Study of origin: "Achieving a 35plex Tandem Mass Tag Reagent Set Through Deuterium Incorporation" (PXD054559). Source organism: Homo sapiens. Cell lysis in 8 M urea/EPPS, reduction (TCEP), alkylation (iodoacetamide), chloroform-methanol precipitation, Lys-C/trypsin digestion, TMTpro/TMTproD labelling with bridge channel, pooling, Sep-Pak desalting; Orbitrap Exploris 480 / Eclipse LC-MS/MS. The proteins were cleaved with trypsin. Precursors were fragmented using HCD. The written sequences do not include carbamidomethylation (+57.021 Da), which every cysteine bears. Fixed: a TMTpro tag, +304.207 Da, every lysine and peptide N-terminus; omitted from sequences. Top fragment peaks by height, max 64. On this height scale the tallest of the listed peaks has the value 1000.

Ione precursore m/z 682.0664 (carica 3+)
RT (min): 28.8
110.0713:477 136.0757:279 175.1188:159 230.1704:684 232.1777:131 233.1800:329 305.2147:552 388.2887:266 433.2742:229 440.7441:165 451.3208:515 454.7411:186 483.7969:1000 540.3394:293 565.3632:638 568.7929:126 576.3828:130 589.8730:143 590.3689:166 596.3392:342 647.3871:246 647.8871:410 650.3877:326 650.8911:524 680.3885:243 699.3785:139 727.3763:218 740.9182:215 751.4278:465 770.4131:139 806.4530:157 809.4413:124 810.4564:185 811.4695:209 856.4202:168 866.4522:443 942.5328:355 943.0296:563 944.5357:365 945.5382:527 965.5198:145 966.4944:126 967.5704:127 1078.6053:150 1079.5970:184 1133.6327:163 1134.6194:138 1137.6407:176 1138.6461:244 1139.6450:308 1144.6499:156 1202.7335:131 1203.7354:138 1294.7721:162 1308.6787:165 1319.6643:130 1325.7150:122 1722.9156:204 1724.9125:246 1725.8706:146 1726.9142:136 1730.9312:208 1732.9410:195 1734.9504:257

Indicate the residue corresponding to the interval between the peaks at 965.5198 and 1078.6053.
Peak-to-peak difference 113.0855; matches leucine or isoleucine (L/I), residue mass 113.0841.

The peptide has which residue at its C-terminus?
Lysine, symbol K.

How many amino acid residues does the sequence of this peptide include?
Residue count: 10.

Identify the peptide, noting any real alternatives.
KNDLVDADNK
Est. probability: 99%
Next best: none in contention

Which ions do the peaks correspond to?
451.3208 = y1; 565.3632 = y2; 680.3885 = y3; 751.4278 = y4; 866.4522 = y5; 965.5198 = y6; 1078.6053 = y7; 483.7969 = b3++; 540.3394 = b4++; 589.8730 = b5++; 647.3871 = b6++; 305.2147 = tag ion